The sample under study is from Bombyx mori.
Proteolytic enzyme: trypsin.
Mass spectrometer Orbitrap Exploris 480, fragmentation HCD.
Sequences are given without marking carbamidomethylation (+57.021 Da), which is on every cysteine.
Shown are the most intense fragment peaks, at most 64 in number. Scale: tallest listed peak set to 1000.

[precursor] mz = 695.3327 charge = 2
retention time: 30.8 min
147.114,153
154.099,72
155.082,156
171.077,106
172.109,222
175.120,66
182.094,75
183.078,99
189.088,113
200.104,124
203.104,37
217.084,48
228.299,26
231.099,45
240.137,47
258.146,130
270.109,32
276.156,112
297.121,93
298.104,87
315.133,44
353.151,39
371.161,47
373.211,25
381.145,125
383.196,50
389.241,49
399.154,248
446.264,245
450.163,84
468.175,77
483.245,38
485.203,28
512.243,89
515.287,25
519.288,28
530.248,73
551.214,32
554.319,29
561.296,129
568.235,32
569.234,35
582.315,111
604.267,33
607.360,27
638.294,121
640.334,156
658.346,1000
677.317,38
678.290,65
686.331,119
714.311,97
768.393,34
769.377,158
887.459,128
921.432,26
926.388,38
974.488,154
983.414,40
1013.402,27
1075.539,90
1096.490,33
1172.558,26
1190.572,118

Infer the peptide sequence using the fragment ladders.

In neutral form, the 2+ precursor at m/z 695.3327 has a mass of 1388.651 Da.

Take water plus a proton (19.018) as the start and read the y series from the C-terminus:
y1 147.114: +128.096 = K
y2 276.156: +129.042 = E
y3 389.241: +113.085 = L/I
y4 446.264: +57.023 = G
y5 561.296: +115.032 = D
y6 658.346: +97.050 = P
y8 887.459: +229.113 = tentatively Q + T, order unknown
y9 974.488: +87.029 = S
y10 1075.539: +101.051 = T
y11 1190.572: +115.033 = D
What remains between the final y ion and the whole peptide (MH+)? 199.09 = tentatively A + Q, order unknown

b ladder as read from the N-terminus, with a proton (1.007) as the base:
b2 200.104: +199.097 = tentatively A + Q, order unknown
b3 315.133: +115.029 = D
b ion 604.267: +289.134 = a gap, left open

b 604.267 plus y 887.459 differs from the neutral mass plus two protons by 101.06 = T
b 604.267 plus y 658.346 differs from the neutral mass plus two protons by 128.05 = Q

Partial sequence: [199.097 Da]DTSTQPDGLEK. Read L as L or I.

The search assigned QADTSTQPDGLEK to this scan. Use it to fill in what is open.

QA weighs 199.096, for the gap of 199.097.
The peptide's calculated mass is 1388.642 Da.

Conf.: 0.99
Identified fragments: {"y1": 147.114, "y2": 276.156, "y3": 389.241, "y4": 446.264, "y5": 561.296, "y6": 658.346, "y8": 887.459, "y9": 974.488, "y10": 1075.539, "y11": 1190.572, "b2": 200.104, "b3": 315.133, "b6": 604.267, "y2-H2O": 258.146, "y6-H2O": 640.334, "y7-H2O": 768.393, "y7-NH3": 769.377, "y11-H2O": 1172.558, "b2-H2O": 182.094, "b2-NH3": 183.078, "b3-H2O": 297.121, "b3-NH3": 298.104, "b4-NH3": 399.154, "b5-H2O": 485.203, "b7-H2O": 714.311, "b9-H2O": 926.388, "b10-H2O": 983.414, "b11-H2O": 1096.490, "a2": 172.109, "precursor-H2O²⁺": 686.331, "internal-TS-H2O": 171.077, "internal-TS": 189.088, "internal-DT": 217.084, "internal-PDG": 270.109, "internal-PDGL": 383.196, "internal-PDGLE": 512.243}